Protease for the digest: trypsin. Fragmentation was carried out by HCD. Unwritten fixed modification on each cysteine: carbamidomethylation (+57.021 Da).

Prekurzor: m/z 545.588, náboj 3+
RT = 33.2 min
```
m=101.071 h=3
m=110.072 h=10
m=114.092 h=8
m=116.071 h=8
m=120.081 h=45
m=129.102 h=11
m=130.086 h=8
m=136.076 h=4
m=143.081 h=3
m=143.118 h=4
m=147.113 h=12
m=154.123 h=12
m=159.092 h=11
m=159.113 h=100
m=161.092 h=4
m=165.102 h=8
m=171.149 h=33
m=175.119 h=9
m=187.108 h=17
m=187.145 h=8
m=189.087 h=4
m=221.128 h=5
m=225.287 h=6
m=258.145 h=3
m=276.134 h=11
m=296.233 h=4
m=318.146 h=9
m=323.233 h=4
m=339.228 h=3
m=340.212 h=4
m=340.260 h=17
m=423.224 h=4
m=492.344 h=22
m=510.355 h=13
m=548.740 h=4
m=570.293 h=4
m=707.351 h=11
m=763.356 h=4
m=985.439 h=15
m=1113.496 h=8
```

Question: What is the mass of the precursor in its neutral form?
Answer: It comes to 1633.742 Da, via (m/z − 1.00728) × 3.

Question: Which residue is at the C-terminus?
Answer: Lysine, symbol K.

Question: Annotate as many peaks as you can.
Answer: 147.11 (y1 +K) | 423.22 (y3 +FE) | 570.29 (y4 +F) | 707.35 (y5 +H) | 985.44 (y7 +YD) | 1113.50 (y8 +Q) | 187.11 (b2 +SV) | 129.10 (y1-18) | 130.09 (y1-17) | 258.15 (y2-18) | 548.74 (y8-17(2+)) | 159.11 (a2) | 161.09 (int ST-28) | 189.09 (int ST) | 276.13 (int FQ) | 101.07 (imm Q) | 110.07 (imm H) | 120.08 (imm F) | 136.08 (imm Y)

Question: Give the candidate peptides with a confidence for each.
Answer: SVSTFQYDHFFEK
P(correct): 99%

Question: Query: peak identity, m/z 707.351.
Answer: For m/z 707.351, the assignment is y5: the last 5 residues (HFFEK), charge 1+.

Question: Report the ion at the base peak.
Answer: m/z 159.113 represents a2, namely the first 2 residues (SV), charge 1+, minus CO.

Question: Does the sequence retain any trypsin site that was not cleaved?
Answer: The peptide contains none.

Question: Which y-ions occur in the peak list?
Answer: y1, y3, y4, y5, y7 and y8.